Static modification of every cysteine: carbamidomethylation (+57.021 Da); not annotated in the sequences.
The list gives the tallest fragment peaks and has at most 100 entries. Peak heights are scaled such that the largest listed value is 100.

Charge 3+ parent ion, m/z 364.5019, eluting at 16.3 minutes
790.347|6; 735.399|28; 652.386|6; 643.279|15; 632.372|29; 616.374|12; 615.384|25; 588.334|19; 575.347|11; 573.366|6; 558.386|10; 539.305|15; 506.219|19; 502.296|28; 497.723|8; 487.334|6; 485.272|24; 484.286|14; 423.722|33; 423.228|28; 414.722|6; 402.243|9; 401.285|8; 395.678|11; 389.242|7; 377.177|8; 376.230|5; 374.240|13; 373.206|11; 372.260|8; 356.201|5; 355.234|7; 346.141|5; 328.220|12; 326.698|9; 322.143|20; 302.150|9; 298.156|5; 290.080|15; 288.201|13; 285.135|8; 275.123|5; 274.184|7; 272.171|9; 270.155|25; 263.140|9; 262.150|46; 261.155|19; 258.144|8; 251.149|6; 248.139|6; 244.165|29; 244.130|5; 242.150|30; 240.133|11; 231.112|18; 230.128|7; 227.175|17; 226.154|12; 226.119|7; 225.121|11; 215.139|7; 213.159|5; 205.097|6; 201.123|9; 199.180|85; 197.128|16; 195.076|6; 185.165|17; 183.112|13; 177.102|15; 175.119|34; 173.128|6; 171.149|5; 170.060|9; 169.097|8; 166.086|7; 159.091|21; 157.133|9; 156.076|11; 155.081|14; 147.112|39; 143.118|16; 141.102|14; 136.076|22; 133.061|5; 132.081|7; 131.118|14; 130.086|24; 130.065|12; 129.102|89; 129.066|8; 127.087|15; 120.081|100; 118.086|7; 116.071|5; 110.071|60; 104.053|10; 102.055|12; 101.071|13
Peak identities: 120.081 (imm. F), 110.071 (imm. H), 262.150 (y2), 175.119 (y1), 322.143 (y5++), 506.219 (y4), 127.087 (a2), 643.279 (y5), 155.081 (b2), 102.055 (imm. E), 395.678 (y6++), 302.150 (b3), 377.177 (y3), 497.723 (y8++), 790.347 (y6)
Match: PGFFHEDSR, 99%
Modified residues: none
Formula: C49H66N14O15
Calculated mass: 1090.4832 Da
Explained intensity: 23%
Bonds covered: 8 of 8
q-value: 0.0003
Observed mass: 1090.484 Da
Order not fixed by the main ion series: none

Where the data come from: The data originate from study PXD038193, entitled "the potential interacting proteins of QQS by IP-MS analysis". Source organism: Arabidopsis thaliana. For digestion, trypsin was used. Spectra were acquired by HCD fragmentation; the instrument was LTQ.